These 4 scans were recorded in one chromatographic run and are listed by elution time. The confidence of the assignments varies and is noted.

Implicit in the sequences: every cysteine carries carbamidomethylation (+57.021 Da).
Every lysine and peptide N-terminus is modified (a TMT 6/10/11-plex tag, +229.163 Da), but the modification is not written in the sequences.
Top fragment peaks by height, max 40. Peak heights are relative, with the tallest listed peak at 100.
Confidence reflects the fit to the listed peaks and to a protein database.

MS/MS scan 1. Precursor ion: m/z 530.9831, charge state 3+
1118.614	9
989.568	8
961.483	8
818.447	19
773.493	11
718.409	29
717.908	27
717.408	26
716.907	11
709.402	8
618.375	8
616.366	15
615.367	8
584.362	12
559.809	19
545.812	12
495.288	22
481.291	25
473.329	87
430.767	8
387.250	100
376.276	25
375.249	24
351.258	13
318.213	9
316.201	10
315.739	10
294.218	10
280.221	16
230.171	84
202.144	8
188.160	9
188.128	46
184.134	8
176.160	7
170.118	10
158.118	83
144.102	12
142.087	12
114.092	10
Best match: KADSEEPK [99%]
Modified residues: only the fixed ones
Assigned peaks: 387.250 b3++; 473.329 y2+; 230.171 tag ion; 376.276 y1+; 495.288 b5++; 818.447 y5+; 559.809 b6++; 584.362 y3-H2O+; 773.493 b3+; 294.218 b1++; 1118.614 b6+; 430.767 b4++; 989.568 b5+

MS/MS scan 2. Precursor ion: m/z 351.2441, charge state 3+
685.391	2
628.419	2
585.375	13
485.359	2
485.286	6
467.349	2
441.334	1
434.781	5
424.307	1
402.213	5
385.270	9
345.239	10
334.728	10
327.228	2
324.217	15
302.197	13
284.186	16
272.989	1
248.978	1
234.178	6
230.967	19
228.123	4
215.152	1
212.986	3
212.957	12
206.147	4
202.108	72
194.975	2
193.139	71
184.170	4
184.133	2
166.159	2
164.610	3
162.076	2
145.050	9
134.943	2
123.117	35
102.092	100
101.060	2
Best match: unidentified

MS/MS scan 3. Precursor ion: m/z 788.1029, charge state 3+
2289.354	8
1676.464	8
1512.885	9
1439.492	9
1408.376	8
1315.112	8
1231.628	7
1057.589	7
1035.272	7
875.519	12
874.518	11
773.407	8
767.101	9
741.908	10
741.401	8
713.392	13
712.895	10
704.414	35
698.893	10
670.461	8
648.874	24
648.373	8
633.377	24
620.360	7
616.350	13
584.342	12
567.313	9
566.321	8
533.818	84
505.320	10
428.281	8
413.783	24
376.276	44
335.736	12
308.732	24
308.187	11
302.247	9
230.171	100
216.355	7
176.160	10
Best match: M(+15.99)KPSPDTAGEGLAQEK [90%]
Modified residues: oxidation on M1
Assigned peaks: 230.171 tag ion; 376.276 y1+; 704.414 y4+; 633.377 y3+; 616.350 b7++; 875.519 y6+ M+1; 874.518 y6+; 308.187 y3-H2O++; 505.320 y2+; 566.321 y9++; 773.407 b11++

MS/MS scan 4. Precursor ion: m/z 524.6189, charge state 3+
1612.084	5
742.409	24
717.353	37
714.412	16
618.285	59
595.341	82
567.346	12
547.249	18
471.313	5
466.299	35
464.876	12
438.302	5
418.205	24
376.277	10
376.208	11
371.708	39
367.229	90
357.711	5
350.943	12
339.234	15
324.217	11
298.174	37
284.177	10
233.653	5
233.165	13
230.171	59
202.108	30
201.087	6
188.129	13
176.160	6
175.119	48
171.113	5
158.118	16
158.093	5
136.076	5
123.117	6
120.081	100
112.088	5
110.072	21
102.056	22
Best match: HVEFLVAENER [99%]
Modified residues: only the fixed ones
Assigned peaks: 120.081 imm(F); 367.229 b1+; 595.341 b3+; 618.285 y5+; 230.171 tag ion; 175.119 y1+; 371.708 b4++; 717.353 y6+; 298.174 b3++; 466.299 b2+; 418.205 y3+; 742.409 b4+; 102.056 imm(E); 110.072 imm(H); 547.249 y4+; 714.412 a4+; 339.234 a1+; 567.346 a3+; 201.087 int. AE; 171.113 int. VA; 438.302 a2+; 233.653 b2++; 158.093 y1-NH3+; 112.088 imm(R-NH3)

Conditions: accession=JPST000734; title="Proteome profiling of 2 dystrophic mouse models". Sampled organism(s): Mus musculus. Muscle cryosections lysed in SDS, filter-aided digestion with trypsin, TMT10plex labelling, IPG-IEF pH 3.7-4.9 peptide fractionation; nanoLC C18 with DMSO/formic acid gradient, Q Exactive data-dependent top-5 HCD. Conditions of this sample: strain: C57BL/6 background; material: tibialis anterior muscle; health: mixed: healthy and Duchenne muscular dystrophy models; time: 80 weeks of age; multiplexed genotypes: wild type, mdx, mdx52 (3 mice each); fraction: IEF fraction 67. For digestion, trypsin was used. MS2 spectra: HCD, acquired on Q Exactive.